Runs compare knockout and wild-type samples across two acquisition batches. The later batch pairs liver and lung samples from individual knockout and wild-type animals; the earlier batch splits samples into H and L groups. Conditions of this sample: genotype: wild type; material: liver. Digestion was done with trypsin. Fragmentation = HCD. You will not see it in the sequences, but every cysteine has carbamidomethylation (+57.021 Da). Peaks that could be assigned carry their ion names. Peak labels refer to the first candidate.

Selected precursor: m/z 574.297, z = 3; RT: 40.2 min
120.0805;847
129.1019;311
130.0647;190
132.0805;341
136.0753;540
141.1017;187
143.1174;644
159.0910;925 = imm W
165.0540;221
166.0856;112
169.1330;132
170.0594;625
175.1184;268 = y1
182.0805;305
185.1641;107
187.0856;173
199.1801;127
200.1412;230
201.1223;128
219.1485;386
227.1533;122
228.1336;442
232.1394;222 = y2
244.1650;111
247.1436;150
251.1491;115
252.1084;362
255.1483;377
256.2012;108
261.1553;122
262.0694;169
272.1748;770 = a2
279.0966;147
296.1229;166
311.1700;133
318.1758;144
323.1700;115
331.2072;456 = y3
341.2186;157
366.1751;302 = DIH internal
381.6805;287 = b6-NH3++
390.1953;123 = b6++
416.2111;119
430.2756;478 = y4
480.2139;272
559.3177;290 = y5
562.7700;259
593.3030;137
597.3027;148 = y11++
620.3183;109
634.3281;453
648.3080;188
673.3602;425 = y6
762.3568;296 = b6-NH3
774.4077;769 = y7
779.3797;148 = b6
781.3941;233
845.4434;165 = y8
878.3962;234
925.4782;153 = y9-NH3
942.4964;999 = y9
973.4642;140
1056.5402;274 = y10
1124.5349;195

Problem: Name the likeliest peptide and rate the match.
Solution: WIDIHNPATNEVVGR
Probability: 99%
Lower-ranked matches: nothing close

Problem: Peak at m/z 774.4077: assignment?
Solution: Identity of m/z 774.4077: y7 - the last 7 residues (TNEVVGR), charge 1+.